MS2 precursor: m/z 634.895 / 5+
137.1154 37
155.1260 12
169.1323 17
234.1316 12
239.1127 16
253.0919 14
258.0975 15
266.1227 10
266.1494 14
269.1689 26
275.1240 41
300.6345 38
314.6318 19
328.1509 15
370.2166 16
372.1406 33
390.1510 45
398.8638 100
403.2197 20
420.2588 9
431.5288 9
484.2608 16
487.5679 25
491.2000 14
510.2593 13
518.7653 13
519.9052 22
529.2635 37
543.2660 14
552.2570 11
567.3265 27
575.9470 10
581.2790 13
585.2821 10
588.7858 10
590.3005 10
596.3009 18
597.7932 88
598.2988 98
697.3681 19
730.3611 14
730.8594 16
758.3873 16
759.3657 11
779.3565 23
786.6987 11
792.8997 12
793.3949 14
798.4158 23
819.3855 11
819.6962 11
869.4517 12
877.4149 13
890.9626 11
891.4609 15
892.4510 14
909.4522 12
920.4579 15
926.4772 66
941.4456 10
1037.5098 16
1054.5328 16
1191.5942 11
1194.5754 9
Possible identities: {"HHDTHFGR[Label:13C(6)15N(4)]LT[Phospho]PVS[Phospho]PVQHQGATVNNTNK[Label:13C(6)15N(2)]": "99%"}
Mods: a heavy SILAC label on R8, phosphorylation on T10, phosphorylation on S13 and a heavy SILAC label on K27 | Chemical formula: C116[13C]12H200N38[15N]6O46P2 | Calculated mass: 3169.4363 Da | Bonds covered: 16 of 26
Fragment annotation: 598.2988 y5, 597.7932 b10-H3PO4^2+, 926.4772 y9, 390.1510 b3, 275.1240 b2, 137.1154 y1-H2O, 372.1406 b3-H2O, 269.1689 y2, 779.3565 b13-H3PO4^2+, 798.4158 y7, 314.6318 b5^2+, 697.3681 y6, 596.3009 y11^2+, 1037.5098 y10-NH3, 484.2608 y4, 1054.5328 y10, 239.1127 internal TH, 758.3873 y14^2+, 370.2166 y3, 891.4609 y17-H3PO4^2+ isotope, 253.0919 internal HD, 793.3949 y15-H3PO4^2+ isotope, 491.2000 b4, 581.2790 y5-NH3, 518.7653 y10-H2O^2+, 877.4149 b15-H3PO4^2+, 869.4517 y8, 155.1260 y1, 792.8997 y15-H3PO4^2+, 909.4522 y9-NH3, 890.9626 y17-H3PO4^2+, 1191.5942 y11, 941.4456 b16-H3PO4^2+, 590.3005 internal PVQHQ, 266.1227 internal QH, 1194.5754 b10-H3PO4

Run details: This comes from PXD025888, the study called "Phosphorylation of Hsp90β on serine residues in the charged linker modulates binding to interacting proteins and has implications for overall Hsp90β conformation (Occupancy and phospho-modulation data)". Taxonomy: Homo sapiens. Run on Orbitrap Fusion.